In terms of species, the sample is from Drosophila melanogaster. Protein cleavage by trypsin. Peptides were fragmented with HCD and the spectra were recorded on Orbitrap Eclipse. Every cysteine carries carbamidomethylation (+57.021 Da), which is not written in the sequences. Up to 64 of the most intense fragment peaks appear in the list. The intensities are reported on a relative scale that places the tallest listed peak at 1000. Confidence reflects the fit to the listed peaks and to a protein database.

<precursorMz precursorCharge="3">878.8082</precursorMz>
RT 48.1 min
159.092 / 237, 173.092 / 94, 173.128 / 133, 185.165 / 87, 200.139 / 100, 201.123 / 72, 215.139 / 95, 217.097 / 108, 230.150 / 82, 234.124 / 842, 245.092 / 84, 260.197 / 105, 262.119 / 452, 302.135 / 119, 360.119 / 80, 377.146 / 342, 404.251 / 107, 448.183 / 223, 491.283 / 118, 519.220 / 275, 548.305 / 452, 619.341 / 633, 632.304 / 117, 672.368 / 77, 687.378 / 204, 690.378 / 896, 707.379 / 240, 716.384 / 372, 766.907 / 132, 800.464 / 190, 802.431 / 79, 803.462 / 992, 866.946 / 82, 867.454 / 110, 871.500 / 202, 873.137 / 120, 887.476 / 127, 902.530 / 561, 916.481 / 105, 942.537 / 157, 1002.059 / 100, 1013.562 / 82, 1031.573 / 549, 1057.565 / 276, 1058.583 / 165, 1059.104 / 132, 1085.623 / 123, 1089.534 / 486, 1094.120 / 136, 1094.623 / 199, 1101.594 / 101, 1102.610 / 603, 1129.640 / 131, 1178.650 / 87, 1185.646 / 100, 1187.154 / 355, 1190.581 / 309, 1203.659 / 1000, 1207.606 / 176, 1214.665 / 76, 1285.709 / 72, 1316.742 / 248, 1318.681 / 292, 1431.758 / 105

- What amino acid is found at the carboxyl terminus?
  Lysine, K.

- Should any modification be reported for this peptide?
  No, none.

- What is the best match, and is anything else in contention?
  {"NFDAAIVRSDTKITAEVLAAGSGSLK": 0.99}

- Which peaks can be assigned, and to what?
  - int(TA), 173.092
- int(SL-28), 173.128
- int(SL), 201.123
- int(IT), 215.139
- int(TK), 230.150
- a2, 234.124
- b2-17, 245.092
- y2, 260.197
- b2, 262.119
- int(TAE), 302.135
- b3-17, 360.119
- b3, 377.146
- y4, 404.251
- b4, 448.183
- y5, 491.283
- b5, 519.220
- y6, 548.305
- y7, 619.341
- b6, 632.304
- y8-18, 672.368
- y8, 690.378
- b13-18^2+, 707.379
- b13^2+, 716.384
- b14^2+, 766.907
- b15^2+, 802.431
- y9, 803.462
- b16^2+, 866.946
- b16^2+ iso1, 867.454
- precursor-17^3+, 873.137
- b8, 887.476
- y10, 902.530
- b17^2+, 916.481
- y20^2+, 1002.059
- y11-18, 1013.562
- y11, 1031.573
- b10, 1089.534
- y22^2+, 1094.120
- y22^2+ iso1, 1094.623
- y12, 1102.610
- y23^2+, 1129.640
- y24-17^2+, 1178.650
- y13-18, 1185.646
- y24^2+, 1187.154
- b11, 1190.581
- y13, 1203.659
- y14, 1316.742
- b12, 1318.681
- b13, 1431.758